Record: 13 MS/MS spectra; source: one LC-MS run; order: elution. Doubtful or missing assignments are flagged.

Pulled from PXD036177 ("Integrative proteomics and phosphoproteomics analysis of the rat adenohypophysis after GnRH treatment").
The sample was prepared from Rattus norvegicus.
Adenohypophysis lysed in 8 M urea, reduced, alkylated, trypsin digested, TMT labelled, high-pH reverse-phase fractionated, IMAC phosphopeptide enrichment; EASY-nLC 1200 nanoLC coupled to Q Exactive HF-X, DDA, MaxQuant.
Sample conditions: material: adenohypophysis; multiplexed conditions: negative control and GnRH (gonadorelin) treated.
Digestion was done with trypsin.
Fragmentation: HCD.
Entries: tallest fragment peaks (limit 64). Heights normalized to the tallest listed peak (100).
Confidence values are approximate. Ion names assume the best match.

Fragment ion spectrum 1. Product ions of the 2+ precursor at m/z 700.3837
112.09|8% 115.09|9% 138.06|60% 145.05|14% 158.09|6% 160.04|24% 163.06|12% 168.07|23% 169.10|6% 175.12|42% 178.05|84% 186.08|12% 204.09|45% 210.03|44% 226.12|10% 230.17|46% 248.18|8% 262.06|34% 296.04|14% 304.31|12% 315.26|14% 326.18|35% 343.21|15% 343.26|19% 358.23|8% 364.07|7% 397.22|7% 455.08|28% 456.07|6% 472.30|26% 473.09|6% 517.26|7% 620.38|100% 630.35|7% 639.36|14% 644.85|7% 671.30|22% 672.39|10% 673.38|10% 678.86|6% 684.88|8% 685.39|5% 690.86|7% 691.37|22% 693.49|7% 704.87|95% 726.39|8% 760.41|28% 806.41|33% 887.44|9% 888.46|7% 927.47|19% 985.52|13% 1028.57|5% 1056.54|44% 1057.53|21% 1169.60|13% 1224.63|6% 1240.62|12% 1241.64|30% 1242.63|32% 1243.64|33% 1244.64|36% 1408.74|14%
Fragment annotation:
  112.09 immonium R-NH3
  158.09 y1-NH3+
  175.12 y1+
  230.17 cleaved tag
  315.26 a1+
  326.18 y3-NH3+
  343.21 y3+
  343.26 b1+
  397.22 y4-NH3+
  472.30 b2+
  639.36 y6+
  673.38 b4+
  691.37 precursor-NH3++
  726.39 y7+
  760.41 b5+
  927.47 y9+
  985.52 b7+
  1028.57 a8+
  1056.54 b8+
  1224.63 b10+
Likeliest peptide: [TMT6plex]-LENSSPQAPAR as its M+1 isotope
Reliability: almost certain
Also possible: nothing close
Backbone bonds with an ion: 7 of 10

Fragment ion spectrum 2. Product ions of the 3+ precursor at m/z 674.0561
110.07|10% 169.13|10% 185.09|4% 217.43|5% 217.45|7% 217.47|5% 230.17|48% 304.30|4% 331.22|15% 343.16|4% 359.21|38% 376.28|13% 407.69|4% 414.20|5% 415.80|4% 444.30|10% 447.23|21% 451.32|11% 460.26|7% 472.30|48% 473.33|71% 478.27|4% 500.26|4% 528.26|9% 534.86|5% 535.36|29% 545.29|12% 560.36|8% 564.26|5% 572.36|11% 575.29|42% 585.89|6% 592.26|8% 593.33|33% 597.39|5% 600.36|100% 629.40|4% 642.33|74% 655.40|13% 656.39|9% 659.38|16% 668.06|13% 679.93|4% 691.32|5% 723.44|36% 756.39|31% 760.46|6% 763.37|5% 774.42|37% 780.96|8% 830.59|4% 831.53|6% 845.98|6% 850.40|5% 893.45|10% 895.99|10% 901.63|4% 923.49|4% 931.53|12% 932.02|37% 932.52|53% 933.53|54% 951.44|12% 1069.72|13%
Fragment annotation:
  230.17 cleaved tag
  331.22 b1+
  376.28 y1+
  415.80 y3++
  451.32 y4++
  460.26 b2+
  473.33 y2+
  535.36 y6++
  575.29 b3+
  585.89 y7++
  597.39 int(PAAK[TMT6plex])
  629.40 y8++
  668.06 precursor-H2O+++
  679.93 y9++
  723.44 y10++
  763.37 b5+
  774.42 b11++
  780.96 y11++
  830.59 y3+
  850.40 b6+
  901.63 y4+
  951.44 b7+
  1069.72 y6+
Likeliest peptide: [TMT6plex]-TEN[Deamidated]STSTPAAK[TMT6plex]PK[TMT6plex]
Reliability: almost certain
Also possible: nothing close
Mass error: +0.4 ppm
Backbone bonds with an ion: 11 of 12

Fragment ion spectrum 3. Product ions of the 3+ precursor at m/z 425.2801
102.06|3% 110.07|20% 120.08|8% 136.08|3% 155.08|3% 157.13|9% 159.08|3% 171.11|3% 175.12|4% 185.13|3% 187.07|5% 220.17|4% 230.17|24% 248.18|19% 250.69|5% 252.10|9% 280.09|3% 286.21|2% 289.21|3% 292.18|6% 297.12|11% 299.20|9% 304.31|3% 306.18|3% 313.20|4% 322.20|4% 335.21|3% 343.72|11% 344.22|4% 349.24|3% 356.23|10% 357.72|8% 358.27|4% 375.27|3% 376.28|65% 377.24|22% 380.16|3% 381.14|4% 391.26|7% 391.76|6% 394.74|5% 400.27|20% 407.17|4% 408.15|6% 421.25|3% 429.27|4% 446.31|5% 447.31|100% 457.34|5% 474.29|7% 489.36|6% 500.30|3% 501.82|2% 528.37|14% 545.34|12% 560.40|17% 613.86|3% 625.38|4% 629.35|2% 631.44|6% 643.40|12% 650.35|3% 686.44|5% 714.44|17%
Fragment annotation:
  157.13 int(AL-CO)
  159.08 int(AD-CO)
  171.11 int(VA)
  185.13 int(AL)
  187.07 int(AD)
  220.17 b2-H2O++
  230.17 cleaved tag
  313.20 b4-H2O++
  322.20 b4++
  357.72 b5++
  358.27 y1-H2O+
  376.28 y1+
  447.31 y2+
  528.37 b3+
  560.40 y3+
  625.38 b4-H2O+
  631.44 y4+
  643.40 b4+
  714.44 b5+
Likeliest peptide: K[TMT6plex]VADALAK[TMT6plex]
Reliability: more likely than not
Also possible: [TMT6plex]-KVADALAK[TMT6plex] (less likely)
The fragments leave the site open.

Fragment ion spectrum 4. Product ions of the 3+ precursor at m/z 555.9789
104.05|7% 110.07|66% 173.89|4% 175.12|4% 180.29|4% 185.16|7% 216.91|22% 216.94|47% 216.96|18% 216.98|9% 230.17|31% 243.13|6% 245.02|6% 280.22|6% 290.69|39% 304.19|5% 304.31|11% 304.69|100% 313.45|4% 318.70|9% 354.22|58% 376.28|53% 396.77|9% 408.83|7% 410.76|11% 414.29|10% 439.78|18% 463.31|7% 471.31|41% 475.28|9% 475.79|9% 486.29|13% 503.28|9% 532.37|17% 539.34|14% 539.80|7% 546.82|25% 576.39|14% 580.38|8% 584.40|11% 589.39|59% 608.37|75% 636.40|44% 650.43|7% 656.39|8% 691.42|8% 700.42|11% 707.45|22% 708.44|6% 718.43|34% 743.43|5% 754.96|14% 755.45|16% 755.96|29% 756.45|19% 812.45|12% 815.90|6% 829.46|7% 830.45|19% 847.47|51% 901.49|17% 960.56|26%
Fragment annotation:
  104.05 immonium M
  230.17 cleaved tag
  318.70 y3++
  354.22 y4++
  376.28 y1+
  475.28 y6++
  475.79 y6++ isotope
  636.40 y3+
  707.45 y4+
  829.46 b5+
Likeliest peptide: [TMT6plex]-ELEDLEAM[Oxidation]IK[TMT6plex] as its M+1 isotope
Reliability: highly likely
Also possible: nothing close
Backbone bonds with an ion: 5 of 9

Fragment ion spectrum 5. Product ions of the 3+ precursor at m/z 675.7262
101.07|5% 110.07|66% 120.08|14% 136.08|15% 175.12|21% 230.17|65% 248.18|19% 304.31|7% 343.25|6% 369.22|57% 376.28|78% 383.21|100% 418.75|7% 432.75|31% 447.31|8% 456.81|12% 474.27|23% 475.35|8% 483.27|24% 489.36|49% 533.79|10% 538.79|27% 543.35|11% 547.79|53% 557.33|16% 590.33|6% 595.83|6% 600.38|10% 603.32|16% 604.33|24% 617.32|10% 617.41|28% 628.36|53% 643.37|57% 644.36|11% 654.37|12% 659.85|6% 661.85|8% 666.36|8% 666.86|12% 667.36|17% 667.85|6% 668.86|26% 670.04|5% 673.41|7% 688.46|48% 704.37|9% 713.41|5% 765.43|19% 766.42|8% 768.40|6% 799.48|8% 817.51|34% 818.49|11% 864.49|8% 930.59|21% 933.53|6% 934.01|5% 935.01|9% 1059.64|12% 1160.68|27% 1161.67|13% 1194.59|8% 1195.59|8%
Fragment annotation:
  101.07 immonium Q
  110.07 immonium H
  230.17 cleaved tag
  376.28 y1+
  383.21 b5++
  432.75 b6++
  474.27 b7-H2O++
  483.27 b7++
  489.36 y2+
  538.79 b8-H2O++
  547.79 b8++
  557.33 b3+
  595.83 b9-NH3++
  604.33 b9++
  617.41 y3+
  628.36 b4+
  659.85 b10-H2O++
  668.86 b10++
  688.46 y4+
  704.37 b11++
  765.43 b5+
  768.40 b12++
  799.48 y5-H2O+
  817.51 y5+
  864.49 b6+
  930.59 y6+
  1059.64 y7+
  1160.68 y8+
Likeliest peptide: [TMT6plex]-QAQAHVTELEAQLK[TMT6plex] as its M+1 isotope
Reliability: almost certain
Also possible: nothing close
Backbone bonds with an ion: 11 of 13

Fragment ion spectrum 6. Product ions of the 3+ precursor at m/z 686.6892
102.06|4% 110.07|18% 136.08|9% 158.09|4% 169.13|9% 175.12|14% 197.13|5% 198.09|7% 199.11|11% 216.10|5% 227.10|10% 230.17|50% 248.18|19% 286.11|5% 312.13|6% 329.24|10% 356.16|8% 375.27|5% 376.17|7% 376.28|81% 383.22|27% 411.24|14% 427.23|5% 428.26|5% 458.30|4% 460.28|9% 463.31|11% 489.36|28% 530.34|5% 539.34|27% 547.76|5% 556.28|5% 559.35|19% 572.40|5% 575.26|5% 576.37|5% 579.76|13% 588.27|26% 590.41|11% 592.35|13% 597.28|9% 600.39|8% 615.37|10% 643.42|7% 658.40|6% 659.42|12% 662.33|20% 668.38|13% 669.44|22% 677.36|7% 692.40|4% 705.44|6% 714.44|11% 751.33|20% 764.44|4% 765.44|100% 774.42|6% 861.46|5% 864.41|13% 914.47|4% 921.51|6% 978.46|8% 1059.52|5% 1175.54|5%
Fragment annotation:
  102.06 immonium E
  136.08 immonium Y
  230.17 cleaved tag
  329.24 b1+
  376.28 y1+
  383.22 y4++
  539.34 y2+
  668.38 y3+
  751.33 b4+
  765.44 y4+
  914.47 b6-CH4SO+
  978.46 b6+
  1175.54 b8-H2O+
Likeliest peptide: [TMT6plex]-VC[Carbamidomethyl]M[Oxidation]DLNNTVPEYK[TMT6plex] as its M+1 isotope
Reliability: almost certain
Also possible: nothing close
Backbone bonds with an ion: 7 of 12

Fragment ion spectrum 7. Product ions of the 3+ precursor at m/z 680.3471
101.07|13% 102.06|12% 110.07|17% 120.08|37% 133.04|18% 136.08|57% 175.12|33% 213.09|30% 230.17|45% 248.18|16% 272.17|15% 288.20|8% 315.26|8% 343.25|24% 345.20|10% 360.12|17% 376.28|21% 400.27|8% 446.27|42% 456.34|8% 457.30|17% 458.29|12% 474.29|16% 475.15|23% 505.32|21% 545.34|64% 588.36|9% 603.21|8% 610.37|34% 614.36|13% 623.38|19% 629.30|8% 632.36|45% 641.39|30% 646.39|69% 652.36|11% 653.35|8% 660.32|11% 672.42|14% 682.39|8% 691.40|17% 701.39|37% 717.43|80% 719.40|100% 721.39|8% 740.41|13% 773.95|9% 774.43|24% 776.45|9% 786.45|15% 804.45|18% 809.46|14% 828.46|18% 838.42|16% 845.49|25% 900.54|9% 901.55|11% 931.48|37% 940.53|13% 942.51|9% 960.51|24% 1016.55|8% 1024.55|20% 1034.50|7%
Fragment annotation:
  101.07 immonium Q
  175.12 y1+
  213.09 int(PD)
  230.17 cleaved tag
  288.20 y2+
  315.26 a1+
  343.25 b1+
  360.12 int(PDM[Oxidation])
  446.27 y4+
  474.29 b2+
  475.15 int(PDM[Oxidation]D)
  545.34 b3+
  603.21 int(PDM[Oxidation]DQ)
  614.36 b4-H2O+
  632.36 b4+
  646.39 y6+
  660.32 y12++
  691.40 a5+
  701.39 b5-H2O+
  717.43 y7+
  719.40 b5+
  828.46 y8-NH3+
  845.49 y8+
  931.48 b7+
  942.51 y9-H2O+
  960.51 y9+
Likeliest peptide: [TMT6plex]-IMASSPDM[Oxidation]DQATVSALR as its M+1 isotope
Reliability: almost certain
Also possible: nothing close
Backbone bonds with an ion: 13 of 16

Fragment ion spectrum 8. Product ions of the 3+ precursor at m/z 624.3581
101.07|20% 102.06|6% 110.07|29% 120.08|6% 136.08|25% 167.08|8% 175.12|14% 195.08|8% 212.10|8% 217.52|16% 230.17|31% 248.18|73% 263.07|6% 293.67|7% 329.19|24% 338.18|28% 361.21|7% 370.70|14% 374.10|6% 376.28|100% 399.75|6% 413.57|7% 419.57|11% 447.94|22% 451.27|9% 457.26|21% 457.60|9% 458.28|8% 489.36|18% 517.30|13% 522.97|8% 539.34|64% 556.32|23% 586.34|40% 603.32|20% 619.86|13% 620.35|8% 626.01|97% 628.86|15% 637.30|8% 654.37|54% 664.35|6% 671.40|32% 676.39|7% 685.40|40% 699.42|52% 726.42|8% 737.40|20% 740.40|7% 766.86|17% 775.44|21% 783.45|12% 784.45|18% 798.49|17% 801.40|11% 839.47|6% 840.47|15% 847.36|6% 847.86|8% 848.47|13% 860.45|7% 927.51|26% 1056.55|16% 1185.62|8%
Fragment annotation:
  101.07 immonium Q
  102.06 immonium E
  175.12 y1+
  230.17 cleaved tag
  329.19 y3+
  458.28 b2+
  556.32 y5+
  586.34 b3+
  699.42 b4+
  726.42 y7+
  783.45 y8+
  784.45 y8+ isotope
  798.49 b5+
  840.47 y9+
Likeliest peptide: [TMT6plex]-EVQLVETGGGLVQPGR as its M+3 isotope
Reliability: almost certain
Also possible: nothing close
Backbone bonds with an ion: 10 of 15

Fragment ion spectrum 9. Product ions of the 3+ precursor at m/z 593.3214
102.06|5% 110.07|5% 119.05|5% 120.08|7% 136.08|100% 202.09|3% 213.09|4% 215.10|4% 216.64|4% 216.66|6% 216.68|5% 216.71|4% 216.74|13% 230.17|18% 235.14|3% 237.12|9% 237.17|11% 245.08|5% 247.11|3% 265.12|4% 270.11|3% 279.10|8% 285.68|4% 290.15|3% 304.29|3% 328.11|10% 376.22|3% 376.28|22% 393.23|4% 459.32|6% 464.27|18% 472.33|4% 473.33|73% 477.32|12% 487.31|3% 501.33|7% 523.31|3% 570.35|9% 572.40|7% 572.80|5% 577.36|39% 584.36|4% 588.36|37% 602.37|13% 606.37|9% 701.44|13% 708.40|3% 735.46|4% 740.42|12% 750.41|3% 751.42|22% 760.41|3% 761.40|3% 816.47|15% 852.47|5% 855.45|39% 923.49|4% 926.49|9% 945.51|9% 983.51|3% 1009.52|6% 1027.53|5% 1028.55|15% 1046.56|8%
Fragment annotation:
  136.08 immonium Y
  213.09 int(E[Dehydrated]T)
  230.17 cleaved tag
  237.12 int(TY-CO)
  247.11 int(TY-H2O)
  265.12 int(TY)
  279.10 int(YD)
  285.68 y3-H2O++
  376.28 y1+
  393.23 b1+
  459.32 y2-H2O+
  464.27 b2+
  477.32 y2+
  570.35 y3-H2O+
  577.36 b3+
  588.36 y3+
  740.42 b4+
  751.42 y4+
  852.47 y5+
  855.45 b5+
  926.49 b6+
  1009.52 b7-H2O+
  1027.53 b7+
Likeliest peptide: [TMT6plex]-YALYDATYE[Dehydrated]TK[TMT6plex]
Reliability: about even
Also possible: [TMT6plex]-YALYDATYET[Dehydrated]K[TMT6plex] (less likely)
The fragments leave the site open.

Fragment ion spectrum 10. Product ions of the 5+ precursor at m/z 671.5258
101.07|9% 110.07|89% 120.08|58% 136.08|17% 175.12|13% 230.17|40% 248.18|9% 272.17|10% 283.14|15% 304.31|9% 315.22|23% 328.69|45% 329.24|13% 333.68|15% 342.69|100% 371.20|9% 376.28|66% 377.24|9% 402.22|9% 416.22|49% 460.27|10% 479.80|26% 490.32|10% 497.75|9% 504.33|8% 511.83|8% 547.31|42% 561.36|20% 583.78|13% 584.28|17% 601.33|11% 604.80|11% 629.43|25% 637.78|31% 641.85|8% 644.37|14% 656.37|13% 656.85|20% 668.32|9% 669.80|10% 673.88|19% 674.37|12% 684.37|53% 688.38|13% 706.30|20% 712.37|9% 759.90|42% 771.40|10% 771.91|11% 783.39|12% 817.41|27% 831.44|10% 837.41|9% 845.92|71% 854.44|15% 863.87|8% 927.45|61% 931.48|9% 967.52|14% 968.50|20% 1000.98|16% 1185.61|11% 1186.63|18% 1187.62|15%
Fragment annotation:
  101.07 immonium Q
  110.07 immonium H
  120.08 immonium F
  230.17 cleaved tag
  329.24 b1+
  376.28 y1+
  504.33 y2+
  561.36 y3+
  637.78 y10++
  641.85 b10++
  688.38 b4+
  706.30 y11++
  771.40 b13++
  771.91 b13++ isotope
Likeliest peptide: [TMT6plex]-VPFDAATLHTSTAMAAQHGMDDDGTGQK[TMT6plex] with a sodium ion in place of a proton (+21.982 Da); the site is not settled
Reliability: about even
Also possible: nothing close

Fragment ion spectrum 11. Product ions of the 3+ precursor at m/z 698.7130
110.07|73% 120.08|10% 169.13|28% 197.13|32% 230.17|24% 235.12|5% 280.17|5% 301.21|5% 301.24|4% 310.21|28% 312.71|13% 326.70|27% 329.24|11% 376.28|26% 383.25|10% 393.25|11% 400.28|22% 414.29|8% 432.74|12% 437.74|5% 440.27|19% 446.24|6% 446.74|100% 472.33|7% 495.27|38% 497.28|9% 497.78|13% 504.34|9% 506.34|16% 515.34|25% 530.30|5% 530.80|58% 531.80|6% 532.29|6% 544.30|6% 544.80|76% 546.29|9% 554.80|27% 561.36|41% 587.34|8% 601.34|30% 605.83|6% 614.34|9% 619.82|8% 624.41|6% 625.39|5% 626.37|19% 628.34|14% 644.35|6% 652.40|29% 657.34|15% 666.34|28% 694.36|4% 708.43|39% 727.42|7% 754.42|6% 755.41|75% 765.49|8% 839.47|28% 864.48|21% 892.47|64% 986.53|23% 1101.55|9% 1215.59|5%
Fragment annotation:
  110.07 immonium H
  120.08 immonium F
  230.17 cleaved tag
  301.21 b1+
  326.70 b4++
  376.28 y1+
  383.25 b5++
  414.29 b2+
  440.27 b6++
  497.78 b7++
  504.34 y2+
  515.34 b3+
  546.29 b8-NH3++
  554.80 b8++
  561.36 y3+
  619.82 b9-NH3++
  624.41 a4+
  628.34 b9++
  652.40 b4+
  708.43 y4+
  765.49 b5+
  839.47 y5+
  986.53 y6+
Likeliest peptide: [TMT6plex]-AITHLNN[Deamidated]NFMFGQK[TMT6plex]
Reliability: more likely than not
Also possible: [TMT6plex]-AITHLNNN[Deamidated]FMFGQK[TMT6plex] (less likely)
The fragments leave the site open.

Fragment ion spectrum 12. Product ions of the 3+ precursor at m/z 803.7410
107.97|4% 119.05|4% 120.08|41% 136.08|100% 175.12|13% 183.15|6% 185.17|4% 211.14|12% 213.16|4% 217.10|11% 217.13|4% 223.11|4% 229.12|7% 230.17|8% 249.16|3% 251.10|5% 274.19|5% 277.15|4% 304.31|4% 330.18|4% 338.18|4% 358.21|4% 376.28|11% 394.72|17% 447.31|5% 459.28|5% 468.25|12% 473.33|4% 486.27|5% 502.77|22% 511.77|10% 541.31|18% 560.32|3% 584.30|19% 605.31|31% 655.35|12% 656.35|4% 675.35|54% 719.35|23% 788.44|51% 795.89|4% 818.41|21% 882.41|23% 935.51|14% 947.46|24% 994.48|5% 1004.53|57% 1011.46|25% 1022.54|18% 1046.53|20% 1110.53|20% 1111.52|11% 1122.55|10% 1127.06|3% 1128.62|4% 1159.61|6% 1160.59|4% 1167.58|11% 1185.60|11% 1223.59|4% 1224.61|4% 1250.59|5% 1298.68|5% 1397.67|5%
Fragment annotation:
  120.08 immonium F
  136.08 immonium Y
  175.12 y1+
  185.17 int(LV-CO)
  213.16 int(LV)
  223.11 int(SY-CO)
  229.12 int(DI)
  230.17 cleaved tag
  249.16 int(YL-CO)
  251.10 int(SY)
  274.19 y2+
  277.15 int(YL)
  459.28 b3+
  541.31 y5-CH4SO+
  560.32 b4+
  605.31 y5+
  655.35 y6-CH4SO+
  675.35 b5+
  719.35 y6+
  788.44 b6+
  818.41 y7-CH4SO+
  882.41 y7+
  935.51 b7+
  947.46 y8-CH4SO+
  1004.53 b8-H2O+
  1011.46 y8+
  1022.54 b8+
  1046.53 y9-CH4SO+
  1110.53 y9+
  1159.61 y10-CH4SO+
  1185.60 b9+
  1298.68 b10+
Likeliest peptide: [TMT6plex]-SAATDIFSYLVEYNPSM[Oxidation]VR as its M+1 isotope
Reliability: highly likely
Also possible: [TMT6plex]-SAATDIFSYLVEYNP[Oxidation]SMVR as its M+1 isotope (less likely)
The fragments leave the site open.
Backbone bonds with an ion: 14 of 18

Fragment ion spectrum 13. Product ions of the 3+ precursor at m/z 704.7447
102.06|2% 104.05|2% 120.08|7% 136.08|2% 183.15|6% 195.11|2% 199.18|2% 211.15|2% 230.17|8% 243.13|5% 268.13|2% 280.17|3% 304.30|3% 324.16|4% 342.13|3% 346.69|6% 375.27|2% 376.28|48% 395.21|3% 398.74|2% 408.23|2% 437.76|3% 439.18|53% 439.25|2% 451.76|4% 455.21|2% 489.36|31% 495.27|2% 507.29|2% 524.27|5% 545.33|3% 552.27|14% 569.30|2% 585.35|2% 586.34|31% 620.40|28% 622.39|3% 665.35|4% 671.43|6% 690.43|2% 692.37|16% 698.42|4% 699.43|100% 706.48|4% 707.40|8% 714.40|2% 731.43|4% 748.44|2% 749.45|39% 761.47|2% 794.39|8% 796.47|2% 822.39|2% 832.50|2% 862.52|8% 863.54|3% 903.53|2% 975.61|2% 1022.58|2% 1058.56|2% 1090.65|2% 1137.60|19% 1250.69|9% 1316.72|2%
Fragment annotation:
  102.06 immonium E
  104.05 immonium M
  183.15 int(IP-CO)
  195.11 int(PP)
  211.15 int(IP)
  230.17 cleaved tag
  243.13 int(IE)
  324.16 int(PPE)
  342.13 int(PED)
  376.28 y1+
  439.18 int(PPED)
  455.21 int(PEDL)
  489.36 y2+
  552.27 int(PPEDL)
  586.34 b3+
  620.40 y3+
  665.35 int(PPEDLI)
  671.43 a4+
  699.43 b4+
  707.40 y10++
  731.43 y4-H2O+
  749.45 y4+
  862.52 y5+
  975.61 y6+
  1022.58 b7+
  1090.65 y7+
  1137.60 b8+
  1250.69 b9+
  1316.72 y9+
Likeliest peptide: [TMT6plex]-N[Deamidated]LQIPPEDLIEMLK[TMT6plex]
Reliability: more likely than not
Also possible: [TMT6plex]-NLQ[Deamidated]IPPEDLIEMLK[TMT6plex] (less likely)
The fragments leave the site open.